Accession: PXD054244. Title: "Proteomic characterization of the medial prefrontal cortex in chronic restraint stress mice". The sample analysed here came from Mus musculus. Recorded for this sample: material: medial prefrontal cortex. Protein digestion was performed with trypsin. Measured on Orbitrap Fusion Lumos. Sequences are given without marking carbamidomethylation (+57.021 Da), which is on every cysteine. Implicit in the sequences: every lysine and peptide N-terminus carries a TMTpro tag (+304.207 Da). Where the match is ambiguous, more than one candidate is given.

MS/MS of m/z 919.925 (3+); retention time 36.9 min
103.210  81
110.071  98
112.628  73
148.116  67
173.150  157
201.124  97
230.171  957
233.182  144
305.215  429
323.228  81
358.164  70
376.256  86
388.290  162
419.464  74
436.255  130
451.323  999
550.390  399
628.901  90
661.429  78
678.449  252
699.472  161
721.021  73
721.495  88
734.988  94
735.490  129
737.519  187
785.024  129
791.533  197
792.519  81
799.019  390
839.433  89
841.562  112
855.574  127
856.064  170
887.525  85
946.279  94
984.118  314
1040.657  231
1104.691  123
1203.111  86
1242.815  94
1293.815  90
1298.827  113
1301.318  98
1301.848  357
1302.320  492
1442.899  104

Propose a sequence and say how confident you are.
KKVEAQLQELQVK [0.90]

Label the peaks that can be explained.
305.215 intact tag, 451.323 y1, 550.390 y2, 661.429 y3-NH3, 678.449 y3, 699.472 b4^2+, 734.988 b5^2+, 735.490 b5^2+ isotope, 737.519 b1, 791.533 y4, 799.019 b6^2+, 855.574 b7^2+, 984.118 b9^2+, 1040.657 b10^2+, 1104.691 b11^2+

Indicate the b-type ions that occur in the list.
b1, b4, b5, b6, b7, b9, b10 and b11.